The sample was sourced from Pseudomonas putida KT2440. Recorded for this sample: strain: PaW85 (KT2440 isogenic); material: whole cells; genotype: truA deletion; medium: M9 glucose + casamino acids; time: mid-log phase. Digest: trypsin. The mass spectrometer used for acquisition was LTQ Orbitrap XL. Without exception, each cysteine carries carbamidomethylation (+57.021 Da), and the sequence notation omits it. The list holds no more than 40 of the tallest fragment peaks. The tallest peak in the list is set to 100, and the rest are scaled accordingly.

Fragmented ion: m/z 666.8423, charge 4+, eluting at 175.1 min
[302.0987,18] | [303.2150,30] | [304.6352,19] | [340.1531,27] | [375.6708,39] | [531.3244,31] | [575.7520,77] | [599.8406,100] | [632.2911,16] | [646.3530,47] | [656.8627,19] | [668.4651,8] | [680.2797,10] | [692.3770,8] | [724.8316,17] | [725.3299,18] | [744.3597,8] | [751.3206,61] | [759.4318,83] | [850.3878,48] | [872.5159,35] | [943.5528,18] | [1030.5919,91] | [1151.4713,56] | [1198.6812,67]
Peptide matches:
  QMGATHAAVADDLANPASAILDIDRK 90%
Modified residues: none | Theoretical neutral mass: 2663.3337 Da | Error: +2.4 ppm | Protein: Aspartate-semialdehyde dehydrogenase (asd, Q88LE4) | Residues: 178-203 | Organism: Pseudomonas putida | Observed mass: 2663.340 Da | Order taken from the database: Q1-L13, P16-A17, I23-D24, R25-K26
Annotated peaks:
- y2, 303.2150
- y4, 531.3244
- y5, 646.3530
- y6, 759.4318
- y7, 872.5159
- y8, 943.5528
- y9, 1030.5919
- y11, 1198.6812
- y11(2+), 599.8406
- y12(2+), 656.8627
- y13(2+), 692.3770
- b6-18(2+), 304.6352
- b7-17, 680.2797
- b7-18(2+), 340.1531
- b8-17, 751.3206
- b8-18(2+), 375.6708
- b9-17, 850.3878
- b12-17, 1151.4713
- b12-18(2+), 575.7520
- b13-18(2+), 632.2911
- b15-18(2+), 724.8316
- b15-17(2+), 725.3299
- int(ADD), 302.0987